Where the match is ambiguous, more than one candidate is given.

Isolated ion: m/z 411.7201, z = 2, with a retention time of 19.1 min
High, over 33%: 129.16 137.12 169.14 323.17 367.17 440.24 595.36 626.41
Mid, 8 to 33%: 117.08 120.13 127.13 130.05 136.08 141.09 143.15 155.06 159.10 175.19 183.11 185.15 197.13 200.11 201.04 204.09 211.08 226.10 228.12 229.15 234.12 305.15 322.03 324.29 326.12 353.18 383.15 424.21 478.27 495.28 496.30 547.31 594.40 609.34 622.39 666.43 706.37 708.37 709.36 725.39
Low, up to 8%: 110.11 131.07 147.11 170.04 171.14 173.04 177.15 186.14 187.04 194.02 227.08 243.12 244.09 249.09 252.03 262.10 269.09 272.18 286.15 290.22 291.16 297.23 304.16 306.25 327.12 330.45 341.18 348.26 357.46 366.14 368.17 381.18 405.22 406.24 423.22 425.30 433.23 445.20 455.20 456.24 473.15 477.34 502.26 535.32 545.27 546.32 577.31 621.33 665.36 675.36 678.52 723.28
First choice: PVWGGGNK(+8)
Certainty: 99%
Modified residues: a heavy SILAC label on K8; Theoretical neutral mass: 821.4275 Da; Precursor mass error: -2.3 ppm; Explained intensity: 26%; Residues whose order the peaks leave open: none
Ion assignments: 169.14 = a2; 626.41 = y6; 440.24 = y5; 137.12 = y1-18; 155.06 = y1; 725.39 = y7; 159.10 = imm. W; 197.13 = b2; 609.34 = y6-17; 383.15 = b3 or y4; 708.37 = y7-17; 326.12 = y3; 269.09 = y2

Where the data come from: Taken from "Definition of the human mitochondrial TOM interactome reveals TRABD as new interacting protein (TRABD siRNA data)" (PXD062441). The sample is from Homo sapiens. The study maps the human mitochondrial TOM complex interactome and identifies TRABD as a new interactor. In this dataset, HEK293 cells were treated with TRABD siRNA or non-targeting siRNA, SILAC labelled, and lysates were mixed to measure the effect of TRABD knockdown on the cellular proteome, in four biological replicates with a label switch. Protease used: trypsin. The peptide ions were fragmented by HCD; the mass spectrometer was Orbitrap Ascend. Low-resolution MS/MS; allow 0.5 m/z on fragment masses.